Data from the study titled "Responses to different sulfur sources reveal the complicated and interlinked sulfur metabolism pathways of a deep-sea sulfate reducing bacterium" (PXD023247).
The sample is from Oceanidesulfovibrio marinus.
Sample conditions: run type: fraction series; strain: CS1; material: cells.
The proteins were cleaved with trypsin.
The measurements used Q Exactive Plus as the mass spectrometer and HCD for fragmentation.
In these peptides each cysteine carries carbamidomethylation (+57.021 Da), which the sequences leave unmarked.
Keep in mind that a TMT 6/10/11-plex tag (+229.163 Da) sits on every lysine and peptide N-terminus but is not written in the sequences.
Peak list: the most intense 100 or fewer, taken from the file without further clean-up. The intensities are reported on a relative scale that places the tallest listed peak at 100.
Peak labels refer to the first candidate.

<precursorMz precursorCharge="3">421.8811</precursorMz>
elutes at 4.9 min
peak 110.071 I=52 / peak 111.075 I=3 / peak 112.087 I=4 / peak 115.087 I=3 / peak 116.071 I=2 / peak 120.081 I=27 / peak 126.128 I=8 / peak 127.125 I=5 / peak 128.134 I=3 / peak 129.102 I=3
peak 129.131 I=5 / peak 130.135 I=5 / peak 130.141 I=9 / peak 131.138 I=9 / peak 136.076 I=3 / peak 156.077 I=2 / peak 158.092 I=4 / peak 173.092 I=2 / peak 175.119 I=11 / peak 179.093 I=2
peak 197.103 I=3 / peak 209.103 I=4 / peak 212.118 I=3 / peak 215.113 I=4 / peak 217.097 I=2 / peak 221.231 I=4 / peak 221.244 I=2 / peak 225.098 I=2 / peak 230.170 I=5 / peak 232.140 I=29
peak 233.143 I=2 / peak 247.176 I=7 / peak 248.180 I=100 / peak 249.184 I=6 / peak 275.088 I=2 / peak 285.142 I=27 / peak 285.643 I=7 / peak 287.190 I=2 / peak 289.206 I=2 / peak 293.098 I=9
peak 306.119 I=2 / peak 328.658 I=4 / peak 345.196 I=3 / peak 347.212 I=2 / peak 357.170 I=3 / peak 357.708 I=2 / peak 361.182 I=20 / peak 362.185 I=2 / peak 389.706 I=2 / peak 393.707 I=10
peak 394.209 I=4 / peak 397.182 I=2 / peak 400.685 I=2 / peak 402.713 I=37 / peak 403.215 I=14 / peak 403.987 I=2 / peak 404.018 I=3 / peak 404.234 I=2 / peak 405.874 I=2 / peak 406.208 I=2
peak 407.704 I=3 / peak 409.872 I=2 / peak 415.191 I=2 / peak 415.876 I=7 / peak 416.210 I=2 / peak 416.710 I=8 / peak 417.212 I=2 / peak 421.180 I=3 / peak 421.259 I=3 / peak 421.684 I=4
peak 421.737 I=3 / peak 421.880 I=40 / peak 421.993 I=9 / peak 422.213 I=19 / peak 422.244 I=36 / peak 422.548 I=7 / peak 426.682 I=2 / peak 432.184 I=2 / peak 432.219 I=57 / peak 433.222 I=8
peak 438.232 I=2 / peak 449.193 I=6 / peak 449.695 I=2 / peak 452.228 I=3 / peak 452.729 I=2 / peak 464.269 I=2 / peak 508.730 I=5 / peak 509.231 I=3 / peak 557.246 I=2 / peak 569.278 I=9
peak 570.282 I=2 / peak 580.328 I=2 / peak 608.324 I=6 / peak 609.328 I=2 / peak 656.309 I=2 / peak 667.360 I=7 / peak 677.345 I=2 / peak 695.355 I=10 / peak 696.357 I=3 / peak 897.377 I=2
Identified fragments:
- y1, 175.119
- y2, 232.140
- y3, 361.182
- y4, 432.219
- y5, 569.278
- y5++, 285.142
- y6, 656.309
- y6++, 328.658
- y7++, 357.170
- y8++, 400.685
- b2, 464.269
- b4, 608.324
- b5, 695.355
- b6++, 416.710
- b7++, 452.228
- y1-NH3, 158.092
- y2-NH3, 215.113
- y4-NH3, 415.191
- b5-H2O, 677.345
- b6-H2O++, 407.704
- a4, 580.328
- a5, 667.360
- precursor-H2O+++, 415.876
- precursor+++, 421.880
- internal-SH-CO, 197.103
- internal-HA, 209.103
- internal-SH, 225.098
- H immonium, 110.071
- R-NH3 immonium, 112.087
- F immonium, 120.081
- cleaved tag, 230.170
- reporter ion, 126.128
- reporter ion, 127.125
- reporter ion, 128.134
- reporter ion, 129.131
- reporter ion, 130.135
- reporter ion, 130.141
- reporter ion, 131.138
- H immonium M+1, 111.075
- y2 M+1, 233.143
- y5++ M+1, 285.643
- y3 M+1, 362.185
- precursor-H2O+++ M+1, 416.210
- b6++ M+1, 417.212
- precursor+++ M+1, 422.213
- precursor+++ M+2, 422.548
- y4 M+1, 433.222
- b7++ M+1, 452.729
- y5 M+1, 570.282
- b4 M+1, 609.328
- b5 M+1, 696.357
Possible identities: {"FSSGSHAEGR": 0.99}
PTMs: only the fixed ones; Molecular formula: C50[13C]4H83N16[15N]O18; Calculated monoisotopic mass: 1262.6207 Da; Precursor error: +0.6 ppm; Bond coverage: 8 of 9; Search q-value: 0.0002; Source protein: Adenylyl-sulfate reductase subunit alpha (DQK91_00230, A0A6P1ZPA3); Location: 471-480; Protein's organism: Oceanidesulfovibrio marinus; Residues whose order the peaks leave open: F1-S2